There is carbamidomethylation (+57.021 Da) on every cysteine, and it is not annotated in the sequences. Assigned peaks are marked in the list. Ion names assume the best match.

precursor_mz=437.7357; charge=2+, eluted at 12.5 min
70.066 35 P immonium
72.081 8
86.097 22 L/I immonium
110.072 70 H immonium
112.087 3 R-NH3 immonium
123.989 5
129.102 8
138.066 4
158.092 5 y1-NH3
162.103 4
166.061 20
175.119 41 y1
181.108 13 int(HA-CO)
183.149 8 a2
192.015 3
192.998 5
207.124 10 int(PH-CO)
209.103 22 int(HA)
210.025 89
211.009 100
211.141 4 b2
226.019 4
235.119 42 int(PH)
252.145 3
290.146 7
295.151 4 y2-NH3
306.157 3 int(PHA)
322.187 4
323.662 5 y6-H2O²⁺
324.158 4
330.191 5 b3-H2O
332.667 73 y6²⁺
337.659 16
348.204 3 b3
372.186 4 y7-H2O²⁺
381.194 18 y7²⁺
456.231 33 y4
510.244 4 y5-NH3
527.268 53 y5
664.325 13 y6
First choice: IPHAGSHR
Est. probability: 0.99
PTMs: none
Chemical formula: C37H59N15O10
Calculated monoisotopic mass: 873.4569 Da
Precursor mass error: -0.1 ppm
Bonds covered: 5 of 7
Measured neutral mass: 873.457 Da
Stretches of unproven order: G5-H7

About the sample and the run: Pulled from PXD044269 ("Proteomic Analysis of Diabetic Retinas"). Material from Mus musculus was analysed. Conditions of this sample: strain: C57BL/6J; material: retina; extract: global proteome (no glycan enrichment). Protease: trypsin. Instrument used: LTQ Orbitrap Velos. Fragmentation used: HCD.